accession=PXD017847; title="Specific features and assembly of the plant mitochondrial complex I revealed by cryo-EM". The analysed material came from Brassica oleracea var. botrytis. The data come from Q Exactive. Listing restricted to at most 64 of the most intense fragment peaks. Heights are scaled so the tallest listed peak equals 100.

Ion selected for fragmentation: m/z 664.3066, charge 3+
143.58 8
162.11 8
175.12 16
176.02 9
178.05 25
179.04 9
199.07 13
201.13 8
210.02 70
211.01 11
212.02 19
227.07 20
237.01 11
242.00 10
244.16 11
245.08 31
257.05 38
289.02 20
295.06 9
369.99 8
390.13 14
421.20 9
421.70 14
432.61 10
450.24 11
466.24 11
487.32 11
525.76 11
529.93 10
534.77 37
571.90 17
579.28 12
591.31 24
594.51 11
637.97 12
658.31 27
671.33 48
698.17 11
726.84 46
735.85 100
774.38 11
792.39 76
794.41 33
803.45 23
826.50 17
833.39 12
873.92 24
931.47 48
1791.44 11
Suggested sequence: EDYLEC[Carbamidomethyl]LHHSKEFQR
Probability correct: 0.99
PTMs: carbamidomethylation on C6
Chemical formula: C86H127N25O28S
Monoisotopic mass: 1989.9003 Da
Intensity explained: 57%
Bond coverage: 11 of 14
Explained peaks:
143.58 8 y2-NH3^2+
162.11 8 ?
175.12 16 y1
176.02 9 ?
178.05 25 ?
179.04 9 ?
199.07 13 ?
201.13 8 ?
210.02 70 ?
211.01 11 ?
212.02 19 ?
227.07 20 b2-H2O
237.01 11 ?
242.00 10 ?
244.16 11 ?
245.08 31 b2
257.05 38 ?
289.02 20 ?
295.06 9 ?
369.99 8 ?
390.13 14 b3-H2O
421.20 9 ?
421.70 14 ?
432.61 10 ?
450.24 11 y3
466.24 11 y7^2+
487.32 11 ?
525.76 11 y8-H2O^2+
529.93 10 ?
534.77 37 y8^2+
571.90 17 ?
579.28 12 y4
591.31 24 y9^2+
594.51 11 ?
637.97 12 ?
658.31 27 prec-H2O^3+
671.33 48 y10^2+
698.17 11 ?
726.84 46 y11-H2O^2+
735.85 100 y11^2+
774.38 11 ?
792.39 76 y12^2+
794.41 33 y6
803.45 23 ?
826.50 17 ?
833.39 12 ?
873.92 24 y13^2+
931.47 48 y7
1791.44 11 ?